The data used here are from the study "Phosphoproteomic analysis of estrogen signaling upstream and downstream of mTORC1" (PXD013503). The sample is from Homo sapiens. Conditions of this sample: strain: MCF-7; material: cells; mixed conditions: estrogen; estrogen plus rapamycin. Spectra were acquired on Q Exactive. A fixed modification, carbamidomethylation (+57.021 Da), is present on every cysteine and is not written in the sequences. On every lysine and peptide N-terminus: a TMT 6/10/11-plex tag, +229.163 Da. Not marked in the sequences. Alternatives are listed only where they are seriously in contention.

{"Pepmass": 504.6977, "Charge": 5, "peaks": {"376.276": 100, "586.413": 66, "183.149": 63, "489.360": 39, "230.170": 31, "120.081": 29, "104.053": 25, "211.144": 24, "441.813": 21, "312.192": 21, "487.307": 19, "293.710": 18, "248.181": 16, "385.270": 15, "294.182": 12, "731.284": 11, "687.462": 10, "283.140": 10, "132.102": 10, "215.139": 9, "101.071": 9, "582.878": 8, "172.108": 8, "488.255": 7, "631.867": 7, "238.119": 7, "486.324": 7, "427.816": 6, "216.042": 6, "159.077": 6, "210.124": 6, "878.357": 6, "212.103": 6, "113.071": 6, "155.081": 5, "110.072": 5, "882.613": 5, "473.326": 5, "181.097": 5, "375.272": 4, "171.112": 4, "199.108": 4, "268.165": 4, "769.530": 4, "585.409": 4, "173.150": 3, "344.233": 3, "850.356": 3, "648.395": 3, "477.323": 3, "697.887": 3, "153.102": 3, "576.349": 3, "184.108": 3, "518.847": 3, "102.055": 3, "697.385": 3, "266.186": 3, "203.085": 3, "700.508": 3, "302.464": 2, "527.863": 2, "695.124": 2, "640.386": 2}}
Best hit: KIS[Phospho]LPGQMAGTPITPLK (99%)
Elemental formula: C103[13C]12H199N23[15N]3O31PS
Precursor error: -1.8 ppm
Matched intensity: 73%
Precursor neutral mass: 2518.452 Da
Peak annotations: {"101.071": "imm. Q", "104.053": "imm. M", "155.081": "internal PG", "159.077": "internal GT", "171.112": "internal TP-CO", "181.097": "internal TP-H2O", "183.149": "internal LP-CO", "199.108": "internal TP", "203.085": "internal MA", "211.144": "internal LP", "215.139": "internal IT", "230.170": "intact tag", "268.165": "internal LPG", "283.140": "internal PGQ", "293.710": "y3++", "294.182": "internal TPI-H2O", "312.192": "internal TPI", "344.233": "y4++", "376.276": "y1", "385.270": "b3-H3PO4++", "441.813": "b4-H3PO4++", "489.360": "y2", "518.847": "b6-H3PO4++", "582.878": "b7-H3PO4++", "586.413": "y3", "631.867": "b7++", "648.395": "b8-H3PO4++", "687.462": "y4", "697.385": "b8++", "697.887": "b8++ 13C", "700.508": "b2", "769.530": "b3-H3PO4", "882.613": "b4-H3PO4"}